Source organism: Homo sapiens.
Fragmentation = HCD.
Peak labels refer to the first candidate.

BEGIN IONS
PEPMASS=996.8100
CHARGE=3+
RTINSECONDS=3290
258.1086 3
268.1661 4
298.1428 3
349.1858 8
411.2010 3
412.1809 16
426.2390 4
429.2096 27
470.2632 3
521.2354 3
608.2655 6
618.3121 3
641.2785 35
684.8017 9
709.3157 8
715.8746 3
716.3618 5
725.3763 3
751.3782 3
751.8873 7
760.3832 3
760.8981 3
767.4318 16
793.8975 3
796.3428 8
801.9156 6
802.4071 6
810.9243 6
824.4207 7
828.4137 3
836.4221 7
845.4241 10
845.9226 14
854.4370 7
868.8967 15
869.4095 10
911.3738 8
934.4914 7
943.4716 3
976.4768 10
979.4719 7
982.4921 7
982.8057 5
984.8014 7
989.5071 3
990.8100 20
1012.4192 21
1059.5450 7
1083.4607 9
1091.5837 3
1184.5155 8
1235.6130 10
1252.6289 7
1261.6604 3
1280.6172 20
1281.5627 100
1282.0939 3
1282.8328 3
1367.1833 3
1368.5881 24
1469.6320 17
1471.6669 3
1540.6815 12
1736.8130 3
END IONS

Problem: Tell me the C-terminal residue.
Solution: It is arginine (R).

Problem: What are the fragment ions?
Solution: 268.1661 = internal PVA | 298.1428 = internal PAE | 349.1858 = y3 | 411.2010 = b3-H2O | 412.1809 = b3-NH3 | 426.2390 = internal EKPA | 429.2096 = b3 | 521.2354 = y5 | 608.2655 = y6 | 618.3121 = b11-NH3^2 | 641.2785 = y13^2 | 684.8017 = y14^2 | 709.3157 = y7 | 715.8746 = b13-H2O^2 | 716.3618 = b13-NH3^2 | 751.3782 = b14-H2O^2 | 751.8873 = b14-NH3^2 | 760.3832 = b14^2 | 796.3428 = y8 | 801.9156 = b15-H2O^2 | 802.4071 = b15-NH3^2 | 810.9243 = b15^2 | 836.4221 = b7-H2O | 845.4241 = b16-H2O^2 | 845.9226 = b16-NH3^2 | 854.4370 = b7 | 868.8967 = y18^2 | 911.3738 = y9 | 990.8100 = parent-H2O^3 | 1012.4192 = y10 | 1083.4607 = y11 | 1184.5155 = y12 | 1235.6130 = b11-NH3 | 1252.6289 = b11 | 1280.6172 = y26^2 | 1281.5627 = y13 | 1368.5881 = y14 | 1469.6320 = y15 | 1540.6815 = y16 | 1736.8130 = y18

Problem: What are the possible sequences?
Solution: [+43.0058]-QEKPAEKPAETPVATSPTATDSTSGDSSR - 85%; or QEK[+43.0058]PAEKPAETPVATSPTATDSTSGDSSR - 10%